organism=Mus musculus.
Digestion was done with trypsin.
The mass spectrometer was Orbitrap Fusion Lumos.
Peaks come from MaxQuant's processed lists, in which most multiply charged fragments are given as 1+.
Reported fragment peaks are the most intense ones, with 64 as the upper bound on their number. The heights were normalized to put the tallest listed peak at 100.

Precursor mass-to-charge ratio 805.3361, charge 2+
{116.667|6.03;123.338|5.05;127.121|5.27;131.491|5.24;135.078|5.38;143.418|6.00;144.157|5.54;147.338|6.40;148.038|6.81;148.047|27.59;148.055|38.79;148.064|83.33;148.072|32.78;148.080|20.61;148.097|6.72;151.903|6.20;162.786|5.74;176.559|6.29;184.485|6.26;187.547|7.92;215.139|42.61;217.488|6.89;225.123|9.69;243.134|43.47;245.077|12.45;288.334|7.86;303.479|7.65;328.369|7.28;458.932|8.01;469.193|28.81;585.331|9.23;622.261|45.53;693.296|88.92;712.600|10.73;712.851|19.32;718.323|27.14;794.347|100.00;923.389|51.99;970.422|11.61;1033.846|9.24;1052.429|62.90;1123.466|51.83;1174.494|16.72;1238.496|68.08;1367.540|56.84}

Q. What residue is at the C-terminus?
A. Arginine (R).

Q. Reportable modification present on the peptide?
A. Yes, the peptide carries formylation on T6 and oxidation on M12.

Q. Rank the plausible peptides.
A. ELEDAT[+27.9949]ETADAM[+15.9949]NR (90%)

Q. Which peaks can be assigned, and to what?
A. 215.139: a2, 225.123: b2-H2O, 243.134: b2, 245.077: int. ED, 469.193: b4-H2O, 622.261: y5, 693.296: y6, 794.347: y7, 923.389: y8, 1052.429: y9, 1123.466: y10, 1174.494: y11-CH4SO, 1238.496: y11, 1367.540: y12

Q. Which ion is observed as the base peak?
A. The peak at m/z 794.347 is assigned to y7, which represents the last 7 residues (TADAMNR), charge 1+.

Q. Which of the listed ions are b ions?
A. b2.

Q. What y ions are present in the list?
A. y5, y6, y7, y8, y9, y10, y11 and y12.